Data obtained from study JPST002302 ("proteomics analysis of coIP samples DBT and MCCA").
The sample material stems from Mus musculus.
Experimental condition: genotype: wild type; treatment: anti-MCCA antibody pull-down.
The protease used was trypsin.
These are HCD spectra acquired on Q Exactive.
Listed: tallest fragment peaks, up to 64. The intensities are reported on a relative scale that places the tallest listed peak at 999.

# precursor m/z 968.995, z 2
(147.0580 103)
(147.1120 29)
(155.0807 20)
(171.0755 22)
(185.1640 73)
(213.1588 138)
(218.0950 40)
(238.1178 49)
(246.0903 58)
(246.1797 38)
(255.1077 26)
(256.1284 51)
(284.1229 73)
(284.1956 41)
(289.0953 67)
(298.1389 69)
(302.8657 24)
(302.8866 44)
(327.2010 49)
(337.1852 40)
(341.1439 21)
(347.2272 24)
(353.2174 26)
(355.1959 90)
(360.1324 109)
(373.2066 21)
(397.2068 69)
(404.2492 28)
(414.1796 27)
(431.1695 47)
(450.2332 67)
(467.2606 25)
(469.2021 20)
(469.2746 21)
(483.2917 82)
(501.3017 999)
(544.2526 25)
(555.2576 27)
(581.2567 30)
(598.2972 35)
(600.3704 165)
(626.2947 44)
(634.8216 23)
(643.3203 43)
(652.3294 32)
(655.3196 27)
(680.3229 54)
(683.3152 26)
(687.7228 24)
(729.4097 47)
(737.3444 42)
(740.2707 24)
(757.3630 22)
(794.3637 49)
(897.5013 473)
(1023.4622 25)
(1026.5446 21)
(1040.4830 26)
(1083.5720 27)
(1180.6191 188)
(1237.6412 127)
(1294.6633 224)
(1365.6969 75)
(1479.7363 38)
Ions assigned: 147.1120 -> y1; 155.0807 -> int. GP; 185.1640 -> a2; 213.1588 -> b2; 218.0950 -> int. AC(+71.04)-CO; 238.1178 -> int. PGT-H2O; 246.0903 -> int. AC(+71.04); 246.1797 -> y2; 256.1284 -> int. PGT; 284.1229 -> int. PGE; 284.1956 -> b3; 289.0953 -> int. C(+71.04)N; 298.1389 -> int. EPA; 341.1439 -> int. GPGE; 347.2272 -> y3; 355.1959 -> int. VPGT; 360.1324 -> int. AC(+71.04)N; 397.2068 -> int. PAEV; 404.2492 -> y4; 431.1695 -> int. AC(+71.04)NA; 483.2917 -> y5-H2O; 501.3017 -> y5; 555.2576 -> b5-NH3; 581.2567 -> int. PGEPAE; 600.3704 -> y6; 626.2947 -> b6-NH3; 643.3203 -> b6; 683.3152 -> b7-NH3; 729.4097 -> y7; 757.3630 -> b8; 897.5013 -> y9; 1023.4622 -> b11-NH3; 1026.5446 -> y10; 1040.4830 -> b11; 1083.5720 -> y11; 1180.6191 -> y12; 1237.6412 -> y13; 1294.6633 -> y14; 1365.6969 -> y15; 1479.7363 -> y16
Candidate: VLAC(+71.04)NAGGPGEPAEVPGTVK - 90%
Modifications: propionamide on C4
Backbone bonds with an ion: 17 of 19
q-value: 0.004
From protein: Titin (Ttn, A2ASS6)
Protein positions: 31896-31915
Order not shown by the fragments: V1-L2, P12-A13